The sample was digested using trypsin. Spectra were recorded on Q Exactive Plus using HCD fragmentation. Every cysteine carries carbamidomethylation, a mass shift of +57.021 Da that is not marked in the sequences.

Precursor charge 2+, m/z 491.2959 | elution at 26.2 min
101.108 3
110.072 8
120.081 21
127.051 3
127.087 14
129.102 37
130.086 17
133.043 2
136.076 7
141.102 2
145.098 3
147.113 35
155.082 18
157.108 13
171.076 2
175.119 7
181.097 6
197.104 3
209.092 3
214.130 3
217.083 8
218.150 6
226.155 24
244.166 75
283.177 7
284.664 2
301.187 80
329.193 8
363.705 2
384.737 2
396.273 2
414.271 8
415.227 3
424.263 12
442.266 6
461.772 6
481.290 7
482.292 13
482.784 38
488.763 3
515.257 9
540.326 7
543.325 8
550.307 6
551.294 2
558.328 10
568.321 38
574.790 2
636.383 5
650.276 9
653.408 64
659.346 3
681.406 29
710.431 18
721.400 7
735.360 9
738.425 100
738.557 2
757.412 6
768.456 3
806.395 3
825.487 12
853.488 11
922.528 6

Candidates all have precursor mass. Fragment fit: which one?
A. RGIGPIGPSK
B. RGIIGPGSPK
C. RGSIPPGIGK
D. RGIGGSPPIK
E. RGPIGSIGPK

Candidate E. b and y ions matched: 6 for A, 7 for B, 5 for C, 5 for D and 15 for E.

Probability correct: 99%
Assignments: 738.425 [b8] | 301.187 [y3] | 244.166 [y2] | 653.408 [a7] | 482.784 [precursor-NH3++] | 568.321 [b6] | 129.102 [y1-H2O] | 147.113 [y1] | 681.406 [b7] | 226.155 [y2-H2O] | 710.431 [a8] | 155.082 [int(GP)] | 130.086 [y1-NH3] | 127.087 [int(GP-CO)] | 482.292 [precursor-H2O++] | 825.487 [y9] | 424.263 [b4] | 558.328 [y6] | 414.271 [y4] | 721.400 [b8-NH3] | 540.326 [a6] | 481.290 [b5] | 283.177 [y3-H2O] | 550.307 [b6-H2O] | 768.456 [y8] | 197.104 [b2-NH3] | 101.108 [imm. K] | 214.130 [b2] | 396.273 [a4] | 284.664 [b6++] | 551.294 [b6-NH3] | 384.737 [y8++]